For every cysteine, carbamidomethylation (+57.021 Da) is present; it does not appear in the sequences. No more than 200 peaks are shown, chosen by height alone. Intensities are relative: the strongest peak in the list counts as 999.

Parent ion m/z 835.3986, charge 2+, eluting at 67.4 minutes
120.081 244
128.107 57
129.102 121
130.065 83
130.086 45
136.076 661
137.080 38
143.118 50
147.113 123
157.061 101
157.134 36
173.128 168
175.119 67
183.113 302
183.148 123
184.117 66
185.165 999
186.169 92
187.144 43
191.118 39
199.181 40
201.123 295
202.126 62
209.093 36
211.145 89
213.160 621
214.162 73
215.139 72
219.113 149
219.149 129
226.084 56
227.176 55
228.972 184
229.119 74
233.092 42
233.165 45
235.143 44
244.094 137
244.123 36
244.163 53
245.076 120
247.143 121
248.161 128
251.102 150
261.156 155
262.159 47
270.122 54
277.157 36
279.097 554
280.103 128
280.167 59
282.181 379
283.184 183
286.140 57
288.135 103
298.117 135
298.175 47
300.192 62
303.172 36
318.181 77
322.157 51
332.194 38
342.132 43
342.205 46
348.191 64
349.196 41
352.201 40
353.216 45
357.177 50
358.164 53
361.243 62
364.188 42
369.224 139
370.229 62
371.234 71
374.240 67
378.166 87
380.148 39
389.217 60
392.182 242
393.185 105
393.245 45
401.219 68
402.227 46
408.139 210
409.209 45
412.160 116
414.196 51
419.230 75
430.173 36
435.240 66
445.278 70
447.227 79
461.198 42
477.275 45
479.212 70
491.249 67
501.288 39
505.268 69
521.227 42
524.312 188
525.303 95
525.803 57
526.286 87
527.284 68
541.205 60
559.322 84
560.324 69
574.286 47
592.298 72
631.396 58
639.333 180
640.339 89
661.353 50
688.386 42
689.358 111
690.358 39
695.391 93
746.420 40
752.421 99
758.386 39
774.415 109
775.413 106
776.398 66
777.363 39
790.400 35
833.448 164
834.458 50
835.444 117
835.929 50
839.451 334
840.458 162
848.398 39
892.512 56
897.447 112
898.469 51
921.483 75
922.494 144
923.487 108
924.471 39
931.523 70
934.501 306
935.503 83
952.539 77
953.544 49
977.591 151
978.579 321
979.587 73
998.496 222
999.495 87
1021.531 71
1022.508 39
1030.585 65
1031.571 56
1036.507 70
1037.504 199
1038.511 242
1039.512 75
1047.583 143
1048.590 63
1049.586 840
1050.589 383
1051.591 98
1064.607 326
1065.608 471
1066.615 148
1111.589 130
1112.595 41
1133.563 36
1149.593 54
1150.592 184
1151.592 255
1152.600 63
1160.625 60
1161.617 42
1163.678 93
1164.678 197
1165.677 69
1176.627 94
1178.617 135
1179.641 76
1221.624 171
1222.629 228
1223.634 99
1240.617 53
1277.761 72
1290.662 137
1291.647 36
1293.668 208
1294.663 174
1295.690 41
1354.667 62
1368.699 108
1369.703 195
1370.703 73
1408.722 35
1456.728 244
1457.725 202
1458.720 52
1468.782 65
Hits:
#1 EWNELTSDFIIM(ox)R (prob. 0.90)
Modified residues: oxidation on M12
Chemical formula: C74H112N18O24S
Calculated mass: 1668.7818 Da
Mass error: +0.5 ppm
Share of listed intensity explained: 14%
Backbone bonds with an ion: 9 of 12
Order not shown by the fragments: E1-W2, S7-D8, F9-I10
Fragment annotation: Imm-F = 120.081, y1 = 175.119, a2 = 288.135, b2-H2O = 298.117, y2 = 322.157, b3-H2O = 412.160, b3 = 430.173, y3 = 435.240, b4-H2O = 541.205, y5-CH4SO = 631.396, y5 = 695.391, y6-CH4SO = 746.420, y7-CH4SO = 833.448, y7-CH4SO isotope = 834.458, y7 = 897.447, y8-CH4SO = 934.501, y8-CH4SO isotope = 935.503, y8 = 998.496, y8 isotope = 999.495, y9-CH4SO = 1047.583, y9-CH4SO isotope = 1048.590, y9 = 1111.589, y9 isotope = 1112.595, y10-CH4SO = 1176.627, y10-H2O = 1222.629, y10-H2O isotope = 1223.634, y10 = 1240.617, y11-CH4SO = 1290.662, y11 = 1354.667
Likely co-fragmented peptide: LVYDEPISIDYLTK (2+), giving y1 = 147.113, b2 = 213.160, y2 = 248.161, y3 = 361.243, b4 = 491.249, y5 = 639.333, y6 = 752.421, y7 = 839.451, y8 = 952.539, y9 = 1049.586, y12 = 1456.728

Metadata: Sample conditions: organism: Metallosphaera javensis and Candidatus Micrarchaeota ARM-1; material: whole cells; treatment: co-culture with symbiont ARM-1. Enzyme: trypsin. Instrument = Orbitrap Exploris 480; fragmentation = HCD.